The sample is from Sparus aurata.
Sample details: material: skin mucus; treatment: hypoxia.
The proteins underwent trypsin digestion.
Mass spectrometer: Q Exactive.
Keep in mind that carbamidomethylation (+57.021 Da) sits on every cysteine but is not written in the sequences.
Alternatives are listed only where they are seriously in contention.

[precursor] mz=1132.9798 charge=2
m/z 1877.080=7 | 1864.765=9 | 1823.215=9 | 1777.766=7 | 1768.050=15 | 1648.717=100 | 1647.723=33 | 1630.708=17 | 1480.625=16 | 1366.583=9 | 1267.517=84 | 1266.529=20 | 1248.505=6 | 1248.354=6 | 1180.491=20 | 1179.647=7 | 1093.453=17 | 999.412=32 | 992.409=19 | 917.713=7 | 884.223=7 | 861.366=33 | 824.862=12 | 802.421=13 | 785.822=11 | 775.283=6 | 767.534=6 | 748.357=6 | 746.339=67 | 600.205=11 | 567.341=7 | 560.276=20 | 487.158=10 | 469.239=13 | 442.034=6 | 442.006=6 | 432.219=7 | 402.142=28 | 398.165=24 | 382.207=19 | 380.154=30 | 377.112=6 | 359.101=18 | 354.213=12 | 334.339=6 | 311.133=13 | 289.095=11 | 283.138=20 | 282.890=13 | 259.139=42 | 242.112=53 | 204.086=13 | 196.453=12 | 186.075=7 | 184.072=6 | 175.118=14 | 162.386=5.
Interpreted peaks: y6 at 746.339, b2 at 242.112, y15 at 1647.723, b9 at 999.412, b3 at 402.142, internal PAN at 283.138, y4 at 560.276, y11 at 1266.529, internal PANV at 382.207, internal CSE-18 at 359.101, y15-17 at 1630.708, y1 at 175.118, internal PANVS at 469.239, b5-18 at 600.205, y3 at 432.219, internal CSE at 377.112
Sequence: (ac)-AQCSEPANVSSTMNGEQQER, probability 0.90
Formula: C87H141N29O38S2
Explained intensity: 37%
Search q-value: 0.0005
Protein: GDP-mannose 4,6 dehydratase (GMDS, A0A671VY07)
Precursor neutral mass: 2263.945 Da
Stretches of unproven order: A1-Q2, S4-E5, P6-V9, S10-N14, G15-E16, Q18-E19